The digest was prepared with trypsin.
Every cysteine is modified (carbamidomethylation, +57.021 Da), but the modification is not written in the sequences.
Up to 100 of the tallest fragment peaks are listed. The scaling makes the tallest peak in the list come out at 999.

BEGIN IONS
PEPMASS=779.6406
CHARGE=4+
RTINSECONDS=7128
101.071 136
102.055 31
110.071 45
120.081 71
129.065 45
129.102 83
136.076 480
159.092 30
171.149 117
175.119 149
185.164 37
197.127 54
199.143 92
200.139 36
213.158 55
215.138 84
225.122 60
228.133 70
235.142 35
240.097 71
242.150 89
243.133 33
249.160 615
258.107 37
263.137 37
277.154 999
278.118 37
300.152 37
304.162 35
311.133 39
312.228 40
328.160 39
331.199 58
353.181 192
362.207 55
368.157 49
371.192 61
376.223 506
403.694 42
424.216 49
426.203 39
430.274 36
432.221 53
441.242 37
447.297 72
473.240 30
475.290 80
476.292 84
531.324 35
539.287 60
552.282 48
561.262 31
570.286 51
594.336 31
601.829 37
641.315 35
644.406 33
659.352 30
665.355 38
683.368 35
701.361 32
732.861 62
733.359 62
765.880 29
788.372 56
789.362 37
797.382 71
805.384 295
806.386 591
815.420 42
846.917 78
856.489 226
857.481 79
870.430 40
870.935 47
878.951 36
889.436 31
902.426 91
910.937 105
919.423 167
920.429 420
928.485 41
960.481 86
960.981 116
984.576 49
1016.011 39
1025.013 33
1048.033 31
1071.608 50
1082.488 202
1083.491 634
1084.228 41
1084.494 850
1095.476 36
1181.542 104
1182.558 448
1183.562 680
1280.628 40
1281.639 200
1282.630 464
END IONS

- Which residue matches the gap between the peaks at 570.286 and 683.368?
  The two peaks differ by 113.082; this matches leucine or isoleucine (L/I), residue mass 113.084.

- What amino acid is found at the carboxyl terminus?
  Arginine (R).

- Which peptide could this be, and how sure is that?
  {"ELQAQLQEQQVQVEM[Oxidation]DMSKPDLTAALR": "95%"}

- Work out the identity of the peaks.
  101.07: immonium Q, 102.06: a_1, 175.12: y_1, 215.14: a_2, 225.12: b_2-H2O, 243.13: b_2, 353.18: b_3-H2O, 371.19: b_3, 424.22: b_4-H2O, 430.27: y_4, 531.32: y_5, 552.28: b_5-H2O, 570.29: b_5, 601.83: y_11++, 644.41: y_6, 659.35: y_12++, 665.36: b_6-H2O, 683.37: b_6, 732.86: y_13++, 733.36: y_13++ isotope, 788.37: y_14-H2O++, 797.38: y_14++, 846.92: y_15++, 856.49: y_8, 878.95: y_16-CH4SO++, 902.43: y_16-NH3++, 910.94: y_16++, 928.49: y_17-CH4SO++, 960.48: y_17++, 960.98: y_17++ isotope, 984.58: y_9, 1071.61: y_10
Looks chimeric with: YLVVYNPFEQER, 2+, precursor 778.89. Ions: 277.15: b_2, 304.16: y_2, 376.22: b_3, 432.22: y_3, 475.29: b_4, 561.26: y_4, 805.38: y_6, 919.42: y_7, 1082.49: y_8, 1280.63: y_10